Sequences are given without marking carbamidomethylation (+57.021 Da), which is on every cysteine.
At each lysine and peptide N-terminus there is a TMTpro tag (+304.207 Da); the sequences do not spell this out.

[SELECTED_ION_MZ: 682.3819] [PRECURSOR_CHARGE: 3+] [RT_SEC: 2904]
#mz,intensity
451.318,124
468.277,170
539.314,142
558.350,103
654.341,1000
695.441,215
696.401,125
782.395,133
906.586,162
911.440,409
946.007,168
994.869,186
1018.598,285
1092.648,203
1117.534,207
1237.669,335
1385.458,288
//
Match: YADQEVPRSPFK [very strong]
Modifications: only the fixed ones
Chemical formula: C81[13C]14H147N19[15N]4O26
Monoisotopic mass: 2044.1239 Da
Error: +0.0 ppm
Bonds covered: 7 of 11
Protein's organism: Homo sapiens
Measured neutral mass: 2044.124 Da
Assignments: y(1) 451.318 | b(1) 468.277 | b(2) 539.314 | b(3) 654.341 | y(3) 695.441 | y(9)^2+ 696.401 | b(4) 782.395 | b(5) 911.440 | y(6)-17 1018.598

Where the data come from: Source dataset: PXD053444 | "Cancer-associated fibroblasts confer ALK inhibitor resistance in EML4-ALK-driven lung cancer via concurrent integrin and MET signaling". Organism(s): Homo sapiens. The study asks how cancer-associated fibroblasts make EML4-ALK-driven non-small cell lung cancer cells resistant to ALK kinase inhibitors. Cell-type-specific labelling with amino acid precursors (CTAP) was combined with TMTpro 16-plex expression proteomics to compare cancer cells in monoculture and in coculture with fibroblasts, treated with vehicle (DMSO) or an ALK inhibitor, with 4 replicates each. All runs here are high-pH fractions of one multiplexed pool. Conditions of this sample: run type: fraction series; extract: whole proteome (no phospho-enrichment); tmt channels: vehicle (DMSO) or ALK inhibitor (AL1), monoculture or coculture with fibroblasts, 4 replicates each; fraction: 16. The digesting enzyme was trypsin. Acquired on Q Exactive.